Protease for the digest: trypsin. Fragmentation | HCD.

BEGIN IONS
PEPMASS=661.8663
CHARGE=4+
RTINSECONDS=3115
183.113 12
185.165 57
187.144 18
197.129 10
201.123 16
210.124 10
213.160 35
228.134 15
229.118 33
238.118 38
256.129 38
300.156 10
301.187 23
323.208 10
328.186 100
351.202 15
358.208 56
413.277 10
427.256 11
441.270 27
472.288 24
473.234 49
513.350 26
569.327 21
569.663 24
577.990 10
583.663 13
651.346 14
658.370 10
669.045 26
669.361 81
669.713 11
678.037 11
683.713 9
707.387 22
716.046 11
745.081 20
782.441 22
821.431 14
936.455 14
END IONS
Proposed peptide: GPTLLEALDQINEPK(cam)RPSDKPLR
Probability correct: 20%
Next best: GPTLLEALDQINE(cam)PKRPSDKPLR, 5%; GPTLLE(cam)ALDQINEPKRPSDKPLR, 5%; anything else, 70%
The peaks do not settle the modification site.
Neutral mass: 2643.436 Da
Annotated peaks (first sequence):
y4 513.350
y6^2+ 358.208
b3 256.129
b3-18 238.118
b4-18 351.202
a3 228.134